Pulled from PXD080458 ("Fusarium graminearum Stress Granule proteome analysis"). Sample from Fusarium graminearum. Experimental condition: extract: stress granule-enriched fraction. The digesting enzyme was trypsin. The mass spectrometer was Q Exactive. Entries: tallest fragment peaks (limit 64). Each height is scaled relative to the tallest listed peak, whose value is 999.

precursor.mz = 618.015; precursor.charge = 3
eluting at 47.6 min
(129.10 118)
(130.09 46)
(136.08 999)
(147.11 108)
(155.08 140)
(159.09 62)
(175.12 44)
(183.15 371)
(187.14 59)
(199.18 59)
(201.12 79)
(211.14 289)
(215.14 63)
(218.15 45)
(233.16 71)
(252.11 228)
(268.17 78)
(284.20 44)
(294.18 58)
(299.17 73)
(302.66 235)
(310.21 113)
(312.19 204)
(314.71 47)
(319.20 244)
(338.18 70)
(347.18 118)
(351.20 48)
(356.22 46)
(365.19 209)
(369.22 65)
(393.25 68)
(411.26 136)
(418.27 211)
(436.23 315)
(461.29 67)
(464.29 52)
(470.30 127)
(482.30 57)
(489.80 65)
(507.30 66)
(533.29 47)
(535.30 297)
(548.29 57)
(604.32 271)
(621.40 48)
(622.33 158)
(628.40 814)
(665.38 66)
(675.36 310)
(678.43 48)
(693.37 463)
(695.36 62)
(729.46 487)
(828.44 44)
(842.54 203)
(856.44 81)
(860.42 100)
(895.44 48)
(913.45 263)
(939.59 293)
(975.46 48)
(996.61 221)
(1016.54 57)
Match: HNIAVSAYGPLTPIVTAK
Probability: 99%
Modifications: none; Formula: C85H138N22O24; Measured neutral mass: 1851.023 Da; Order not shown by the fragments: H1-N2, P13-I14
Ion assignments:
mz,ion
147.11,y1
218.15,y2
319.20,y3
418.27,y4
628.40,y6
314.71,y6^2
729.46,y7
842.54,y8
939.59,y9
470.30,y9^2
996.61,y10
252.11,b2
365.19,b3
436.23,b4
535.30,b5
622.33,b6
693.37,b7
347.18,b7^2
856.44,b8
913.45,b9
129.10,y1-H2O
130.09,y1-NH3
201.12,y2-NH3
356.22,y7-H2O^2
461.29,y9-H2O^2
489.80,y10-H2O^2
604.32,b6-H2O
302.66,b6-H2O^2
675.36,b7-H2O
338.18,b7-H2O^2
895.44,b9-H2O
507.30,a5
665.38,a7
828.44,a8
155.08,internal-GP
183.15,internal-PL-CO
187.14,internal-LT-CO
211.14,internal-PL
215.14,internal-LT
268.17,internal-GPL
284.20,internal-IAV
294.18,internal-PLT-H2O
299.17,internal-NIA
310.21,internal-PIV
312.19,internal-PLT
369.22,internal-GPLT
411.26,internal-TPIV
482.30,internal-PIVTA
621.40,internal-PLTPIV
136.08,imm Y